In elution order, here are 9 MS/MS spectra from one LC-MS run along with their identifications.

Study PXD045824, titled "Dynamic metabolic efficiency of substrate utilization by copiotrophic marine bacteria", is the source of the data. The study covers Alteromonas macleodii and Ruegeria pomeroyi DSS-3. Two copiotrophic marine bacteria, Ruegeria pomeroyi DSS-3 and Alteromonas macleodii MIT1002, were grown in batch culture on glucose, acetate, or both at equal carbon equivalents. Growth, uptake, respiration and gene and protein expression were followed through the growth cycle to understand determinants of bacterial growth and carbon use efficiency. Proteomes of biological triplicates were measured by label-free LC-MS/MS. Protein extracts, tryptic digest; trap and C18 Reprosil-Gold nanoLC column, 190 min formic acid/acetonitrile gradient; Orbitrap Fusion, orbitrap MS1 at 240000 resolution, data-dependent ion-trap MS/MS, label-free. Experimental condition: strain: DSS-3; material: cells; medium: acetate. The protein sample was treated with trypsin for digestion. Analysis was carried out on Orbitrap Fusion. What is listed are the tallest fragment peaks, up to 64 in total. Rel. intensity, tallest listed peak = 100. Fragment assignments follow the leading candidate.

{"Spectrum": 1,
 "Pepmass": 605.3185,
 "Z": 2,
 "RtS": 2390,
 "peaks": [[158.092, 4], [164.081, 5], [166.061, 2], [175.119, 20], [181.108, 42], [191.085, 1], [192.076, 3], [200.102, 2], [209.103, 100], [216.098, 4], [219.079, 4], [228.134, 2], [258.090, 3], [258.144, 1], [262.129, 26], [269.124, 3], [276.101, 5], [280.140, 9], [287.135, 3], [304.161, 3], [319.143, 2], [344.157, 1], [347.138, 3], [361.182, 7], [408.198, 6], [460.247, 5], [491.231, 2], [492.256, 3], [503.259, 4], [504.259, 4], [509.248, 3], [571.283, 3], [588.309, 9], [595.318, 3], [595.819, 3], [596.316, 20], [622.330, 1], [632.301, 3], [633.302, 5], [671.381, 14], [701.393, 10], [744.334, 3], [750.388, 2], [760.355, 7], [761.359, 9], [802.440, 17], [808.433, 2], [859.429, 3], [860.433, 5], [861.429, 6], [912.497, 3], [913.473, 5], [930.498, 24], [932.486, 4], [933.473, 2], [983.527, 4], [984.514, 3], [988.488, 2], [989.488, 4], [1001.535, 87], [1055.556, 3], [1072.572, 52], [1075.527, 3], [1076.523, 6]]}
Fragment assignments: 175.119: y1 +R; 304.161: y2 +E; 361.182: y3 +G; 460.247: y4 +V; 588.309: y5 +Q; 701.393: y6 +L; 802.440: y7 +T; 930.498: y8 +Q; 1001.535: y9 +A; 1072.572: y10 +A; 209.103: b2 +HA; 280.140: b3 +A; 408.198: b4 +Q; 509.248: b5 +T; 622.330: b6 +L; 750.388: b7 +Q; 158.092: y1-NH3; 287.135: y2-NH3; 344.157: y3-NH3; 571.283: y5-NH3; 913.473: y8-NH3; 983.527: y9-H2O; 984.514: y9-NH3; 262.129: b3-H2O; 491.231: b5-H2O; 181.108: a2; 596.316: p-H2O^2+; 200.102: AQ internal; 228.134: QV internal
Best candidate: HAAQTLQVGER (confident)
PTMs: none; Formula: C50H84N18O17; Calculated monoisotopic mass: 1208.6262 Da; Cleavages seen: 10 of 10; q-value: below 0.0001; Observed mass: 1208.622 Da

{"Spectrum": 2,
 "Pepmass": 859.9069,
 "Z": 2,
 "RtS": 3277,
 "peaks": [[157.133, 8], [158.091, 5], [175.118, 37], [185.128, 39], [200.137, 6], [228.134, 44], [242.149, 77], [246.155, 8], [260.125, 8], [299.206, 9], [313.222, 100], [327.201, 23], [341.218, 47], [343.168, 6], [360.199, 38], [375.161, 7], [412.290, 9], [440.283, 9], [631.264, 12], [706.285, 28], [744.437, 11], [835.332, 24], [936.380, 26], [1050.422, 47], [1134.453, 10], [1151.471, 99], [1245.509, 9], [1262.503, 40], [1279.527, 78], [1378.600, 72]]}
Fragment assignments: 175.118: y1 +R; 246.155: y2 +A; 360.199: y3 +N; 706.285: y6 +C(cam)AD; 835.332: y7 +E; 936.380: y8 +T; 1050.422: y9 +N; 1151.471: y10 +T; 1279.527: y11 +Q; 1378.600: y12 +V; 185.128: b2 +LA; 242.149: b3 +G; 341.218: b4 +V; 440.283: b5 +V; 158.091: y1-NH3; 343.168: y3-NH3; 1134.453: y10-NH3; 1262.503: y11-NH3; 631.264: y11-H2O^2+; 157.133: a2; 313.222: a4; 412.290: a5; 200.137: VQ-CO internal; 228.134: VQ internal; 327.201: VVQ internal
Best candidate: LAGVVQTNTEC(cam)ADNAR (confident)
PTMs: carbamidomethylation on C11; Formula: C68H115N23O27S; Calculated monoisotopic mass: 1717.8053 Da; Cleavages seen: 12 of 15; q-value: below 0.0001; Observed mass: 1717.799 Da

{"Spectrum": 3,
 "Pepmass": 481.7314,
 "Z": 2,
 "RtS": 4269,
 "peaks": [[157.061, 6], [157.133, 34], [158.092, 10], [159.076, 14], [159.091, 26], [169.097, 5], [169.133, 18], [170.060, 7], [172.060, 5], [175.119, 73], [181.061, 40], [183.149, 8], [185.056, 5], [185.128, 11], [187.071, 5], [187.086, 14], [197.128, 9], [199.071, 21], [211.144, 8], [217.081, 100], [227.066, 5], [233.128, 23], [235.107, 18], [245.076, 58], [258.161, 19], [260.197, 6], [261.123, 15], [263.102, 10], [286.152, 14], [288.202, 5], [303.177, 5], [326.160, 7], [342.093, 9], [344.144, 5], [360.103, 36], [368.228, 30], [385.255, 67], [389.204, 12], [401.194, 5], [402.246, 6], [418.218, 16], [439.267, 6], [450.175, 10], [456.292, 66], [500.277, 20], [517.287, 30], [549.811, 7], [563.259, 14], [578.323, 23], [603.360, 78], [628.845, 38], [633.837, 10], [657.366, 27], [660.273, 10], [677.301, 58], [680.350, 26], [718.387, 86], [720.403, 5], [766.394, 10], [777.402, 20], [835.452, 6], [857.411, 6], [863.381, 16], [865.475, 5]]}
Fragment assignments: 175.119: y1 +R; 288.202: y2 +L; 385.255: y3 +P; 456.292: y4 +A; 603.360: y5 +F; 718.387: y6 +D; 245.076: b2 +DE; 360.103: b3 +D; 158.092: y1-NH3; 368.228: y3-NH3; 439.267: y4-NH3; 227.066: b2-H2O; 342.093: b3-H2O; 217.081: a2; 169.097: AP internal; 183.149: PL-CO internal; 211.144: PL internal; 235.107: DF-CO internal; 263.102: DF internal
Best candidate: DEDFAPLR (confident)
PTMs: none; Formula: C42H63N11O15; Calculated monoisotopic mass: 961.4505 Da; Cleavages seen: 6 of 7; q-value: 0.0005; Observed mass: 961.448 Da

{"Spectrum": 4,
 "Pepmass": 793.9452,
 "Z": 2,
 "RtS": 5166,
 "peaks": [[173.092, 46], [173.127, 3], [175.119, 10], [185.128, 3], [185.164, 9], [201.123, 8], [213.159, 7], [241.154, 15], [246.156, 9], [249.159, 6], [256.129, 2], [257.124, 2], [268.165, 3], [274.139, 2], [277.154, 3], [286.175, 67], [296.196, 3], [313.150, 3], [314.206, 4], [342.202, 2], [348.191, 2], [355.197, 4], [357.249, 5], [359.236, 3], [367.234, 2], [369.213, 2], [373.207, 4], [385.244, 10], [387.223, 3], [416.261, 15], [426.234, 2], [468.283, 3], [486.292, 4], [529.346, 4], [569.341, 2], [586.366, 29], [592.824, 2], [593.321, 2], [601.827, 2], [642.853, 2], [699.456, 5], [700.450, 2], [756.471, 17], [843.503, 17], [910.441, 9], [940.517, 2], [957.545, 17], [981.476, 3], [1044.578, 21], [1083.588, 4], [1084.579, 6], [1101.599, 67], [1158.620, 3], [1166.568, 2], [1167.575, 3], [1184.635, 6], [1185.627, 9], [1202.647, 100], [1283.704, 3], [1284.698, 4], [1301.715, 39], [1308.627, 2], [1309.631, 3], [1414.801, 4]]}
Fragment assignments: 175.119: y1 +R; 246.156: y2 +A; 359.236: y3 +I; 416.261: y4 +G; 529.346: y5 +L; 586.366: y6 +G; 699.456: y7 +I; 756.471: y8 +G; 843.503: y9 +S; 957.545: y10 +N; 1044.578: y11 +S; 1101.599: y12 +G; 1202.647: y13 +T; 601.827: y13^2+; 1301.715: y14 +V; 1414.801: y15 +I; 173.092: b2 +TA; 286.175: b3 +I; 385.244: b4 +V; 486.292: b5 +T; 569.341: y6-NH3; 940.517: y10-NH3; 1083.588: y12-H2O; 1084.579: y12-NH3; 1184.635: y13-H2O; 1185.627: y13-NH3; 592.824: y13-H2O^2+; 1283.704: y14-H2O; 1284.698: y14-NH3; 642.853: y14-NH3^2+; 268.165: b3-H2O; 367.234: b4-H2O; 468.283: b5-H2O; 357.249: a4; 173.127: VT-CO internal; 185.128: AI internal; 185.164: IV-CO internal; 201.123: VT internal; 213.159: IV internal; 296.196: IVT-H2O internal; 314.206: IVT internal; 593.321: y13-H2O^2+ 13C
Best candidate: TAIVTGSNSGIGLGIAR (confident)
PTMs: none; Formula: C67H119N21O23; Calculated monoisotopic mass: 1585.8788 Da; Cleavages seen: 15 of 16; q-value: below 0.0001; Observed mass: 1585.876 Da
Likely interfering peptide: YIAANAAPFAEYGAR/2 at m/z 792.89, with 277.154: b2; 348.191: b3; 910.441: y8; 981.476: y9; 1308.627: y13

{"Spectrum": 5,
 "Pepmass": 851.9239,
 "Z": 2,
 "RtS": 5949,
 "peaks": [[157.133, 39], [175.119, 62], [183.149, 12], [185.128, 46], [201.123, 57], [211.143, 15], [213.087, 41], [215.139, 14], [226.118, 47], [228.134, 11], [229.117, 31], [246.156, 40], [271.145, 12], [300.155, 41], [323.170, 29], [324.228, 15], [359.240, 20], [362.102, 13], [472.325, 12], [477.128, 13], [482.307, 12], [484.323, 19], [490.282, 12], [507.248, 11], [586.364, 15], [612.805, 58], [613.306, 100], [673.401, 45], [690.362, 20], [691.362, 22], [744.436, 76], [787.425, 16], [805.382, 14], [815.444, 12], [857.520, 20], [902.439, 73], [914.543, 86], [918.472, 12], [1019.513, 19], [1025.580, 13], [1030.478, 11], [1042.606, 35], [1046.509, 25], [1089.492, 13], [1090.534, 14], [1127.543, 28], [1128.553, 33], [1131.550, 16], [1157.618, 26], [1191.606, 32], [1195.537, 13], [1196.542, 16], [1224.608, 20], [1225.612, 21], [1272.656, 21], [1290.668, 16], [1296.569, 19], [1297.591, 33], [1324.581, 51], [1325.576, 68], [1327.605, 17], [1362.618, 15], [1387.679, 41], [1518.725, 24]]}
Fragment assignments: 175.119: y1 +R; 246.156: y2 +A; 359.240: y3 +I; 472.325: y4 +L; 586.364: y5 +N; 673.401: y6 +S; 744.436: y7 +A; 857.520: y8 +L; 914.543: y9 +G; 1042.606: y10 +Q; 1157.618: y11 +D; 1272.656: y12 +D; 1387.679: y13 +D; 1518.725: y14 +M; 185.128: b2 +AL; 1025.580: y10-NH3; 157.133: a2; 362.102: MDD internal; 477.128: MDDD internal
Best candidate: ALMDDDQGLASNLIAR (confident)
PTMs: none; Formula: C70H119N21O26S; Calculated monoisotopic mass: 1701.8356 Da; Cleavages seen: 14 of 15; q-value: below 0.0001; Observed mass: 1701.833 Da

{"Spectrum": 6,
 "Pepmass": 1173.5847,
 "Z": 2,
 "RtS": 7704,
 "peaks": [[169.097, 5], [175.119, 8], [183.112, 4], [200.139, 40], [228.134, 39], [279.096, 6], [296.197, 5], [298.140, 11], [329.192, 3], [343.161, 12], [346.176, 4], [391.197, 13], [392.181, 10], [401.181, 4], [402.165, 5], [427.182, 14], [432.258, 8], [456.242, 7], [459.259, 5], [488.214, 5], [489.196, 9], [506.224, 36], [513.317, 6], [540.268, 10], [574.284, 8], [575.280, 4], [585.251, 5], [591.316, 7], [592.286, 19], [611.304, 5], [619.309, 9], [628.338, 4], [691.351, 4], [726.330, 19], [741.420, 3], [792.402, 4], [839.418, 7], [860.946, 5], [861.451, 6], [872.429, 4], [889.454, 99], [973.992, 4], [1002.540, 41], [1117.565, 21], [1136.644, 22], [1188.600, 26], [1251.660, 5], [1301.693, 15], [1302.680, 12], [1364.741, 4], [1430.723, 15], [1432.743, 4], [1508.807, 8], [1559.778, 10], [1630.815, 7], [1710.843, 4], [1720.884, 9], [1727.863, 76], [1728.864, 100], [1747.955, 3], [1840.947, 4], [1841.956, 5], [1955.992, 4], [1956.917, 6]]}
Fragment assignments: 175.119: y1 +R; 432.258: y4 +GSL; 592.286: y5 +C(cam); 691.351: y6 +V; 792.402: y7 +T; 889.454: y8 +P; 1002.540: y9 +I; 1117.565: y10 +D; 1188.600: y11 +A; 1301.693: y12 +L; 1430.723: y13 +E; 1559.778: y14 +E; 1630.815: y15 +A; 1727.863: y16 +P; 1840.947: y17 +L; 1955.992: y18 +D; 228.134: b2 +NL; 391.197: b3 +Y; 506.224: b4 +D; 619.309: b5 +L; 574.284: y5-H2O; 872.429: y8-NH3; 1710.843: y16-NH3; 488.214: b4-H2O; 489.196: b4-NH3; 200.139: a2; 591.316: a5; 169.097: PA internal; 279.096: YD internal; 298.140: PAE internal; 392.181: LYD internal; 427.182: PAEE internal; 540.268: PAEEL internal; 611.304: PAEELA internal; 1728.864: y16 13C; 1841.956: y17 13C
Best candidate: NLYDLPAEELADIPTVC(cam)GSLR (confident)
PTMs: carbamidomethylation on C17; Formula: C102H164N26O35S; Calculated monoisotopic mass: 2345.1573 Da; Cleavages seen: 17 of 20; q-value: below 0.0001; Observed mass: 2345.155 Da
Likely interfering peptide: WVDPEPDGSLDPQAVLDAIGPR/2 at m/z 1174.08, with 329.192: y3; 401.181: b3; 513.317: y5; 628.338: y6; 741.420: y7; 1136.644: y11; 1508.807: y15; 1720.884: y17

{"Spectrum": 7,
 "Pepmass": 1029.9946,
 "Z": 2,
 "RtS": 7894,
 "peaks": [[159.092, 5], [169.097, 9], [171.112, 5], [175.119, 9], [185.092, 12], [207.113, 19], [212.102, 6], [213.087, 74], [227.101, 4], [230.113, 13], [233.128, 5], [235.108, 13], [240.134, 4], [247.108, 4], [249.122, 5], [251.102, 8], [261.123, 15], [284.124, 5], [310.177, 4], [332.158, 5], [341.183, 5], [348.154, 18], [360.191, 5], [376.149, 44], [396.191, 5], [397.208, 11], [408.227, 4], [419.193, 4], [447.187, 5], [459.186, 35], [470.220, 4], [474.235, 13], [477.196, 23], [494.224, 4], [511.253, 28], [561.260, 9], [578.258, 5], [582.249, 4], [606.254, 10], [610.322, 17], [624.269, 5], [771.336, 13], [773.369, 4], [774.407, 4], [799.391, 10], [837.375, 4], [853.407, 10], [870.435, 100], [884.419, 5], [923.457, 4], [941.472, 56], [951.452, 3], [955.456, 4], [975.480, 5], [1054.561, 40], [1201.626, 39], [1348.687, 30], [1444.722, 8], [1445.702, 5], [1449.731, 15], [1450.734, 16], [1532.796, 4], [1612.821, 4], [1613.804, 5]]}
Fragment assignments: 310.177: y2 +YK; 397.208: y3 +S; 511.253: y4 +N; 610.322: y5 +V; 773.369: y6 +Y; 870.435: y7 +P; 941.472: y8 +A; 1054.561: y9 +L; 1201.626: y10 +F; 1348.687: y11 +F; 1449.731: y12 +T; 1612.821: y13 +Y; 235.108: b2 +YA; 332.158: b3 +P; 447.187: b4 +D; 494.224: y4-NH3; 853.407: y7-NH3; 923.457: y8-H2O; 207.113: a2; 419.193: a4; 169.097: AP internal; 185.092: PD-CO internal; 213.087: PD internal; 233.128: PY-CO internal; 249.122: TF internal; 251.102: SY internal; 261.123: PY internal; 284.124: APD internal; 360.191: PYV internal; 376.149: PDY internal; 396.191: TFF internal; 408.227: FFL internal; 474.235: PYVN internal; 477.196: PDYT internal; 624.269: PDYTF internal; 771.336: PDYTFF internal; 1450.734: y12 13C
Best candidate: YAPDYTFFLAPYVNSYK (confident)
PTMs: none; Formula: C102H135N19O27; Calculated monoisotopic mass: 2057.9775 Da; Cleavages seen: 14 of 16; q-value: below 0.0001; Observed mass: 2057.975 Da

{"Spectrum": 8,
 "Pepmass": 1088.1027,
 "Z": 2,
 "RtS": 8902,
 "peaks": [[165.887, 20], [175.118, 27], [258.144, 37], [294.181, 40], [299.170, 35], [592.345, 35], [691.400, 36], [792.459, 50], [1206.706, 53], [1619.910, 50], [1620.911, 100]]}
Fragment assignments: 294.181: y2 +FK; 592.345: y5 +LNA; 792.459: y7 +TV; 1206.706: y11; 1619.910: y15; 299.170: b3 +IGQ; 258.144: TGV internal
Best candidate: IGQTGVADNLTSLLTVLNAFK (fairly confident)
PTMs: none; Formula: C97H163N25O31; Calculated monoisotopic mass: 2174.1947 Da; Cleavages seen: 6 of 20; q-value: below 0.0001; Observed mass: 2174.191 Da

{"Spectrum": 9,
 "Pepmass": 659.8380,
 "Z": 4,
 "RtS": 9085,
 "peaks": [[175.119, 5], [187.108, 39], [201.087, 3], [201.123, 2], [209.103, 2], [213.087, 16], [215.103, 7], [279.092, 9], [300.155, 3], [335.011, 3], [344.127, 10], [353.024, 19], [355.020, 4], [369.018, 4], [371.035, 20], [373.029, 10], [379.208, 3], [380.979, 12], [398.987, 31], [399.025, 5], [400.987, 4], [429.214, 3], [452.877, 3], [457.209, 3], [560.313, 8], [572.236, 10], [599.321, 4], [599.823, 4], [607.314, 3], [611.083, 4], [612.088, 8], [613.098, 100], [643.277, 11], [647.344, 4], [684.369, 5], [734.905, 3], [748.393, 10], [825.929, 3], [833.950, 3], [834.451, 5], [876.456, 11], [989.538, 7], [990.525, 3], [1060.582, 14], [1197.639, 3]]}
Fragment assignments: 175.119: y1 +R; 560.313: y5; 647.344: y6 +S; 748.393: y7 +T; 876.456: y8 +Q; 989.538: y9 +I; 1060.582: y10 +A; 1197.639: y11 +H; 599.321: y11^2+; 684.369: y13^2+ +GL; 833.950: y16^2+ +AEV; 215.103: b2 +DV; 187.108: a2; 300.155: LDA internal; 344.127: PDM internal; 379.208: GLHA internal; 457.209: PDML internal; 572.236: PDMLD internal; 643.277: PDMLDA internal; 599.823: y11^2+ 13C; 834.451: y16^2+ 13C
Best candidate: DVPDMLDALAEVGLHAIQTSGNTIR (fairly confident)
PTMs: none; Formula: C112H186N32O39S; Calculated monoisotopic mass: 2635.3276 Da; Cleavages seen: 11 of 24; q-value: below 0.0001; Observed mass: 2635.323 Da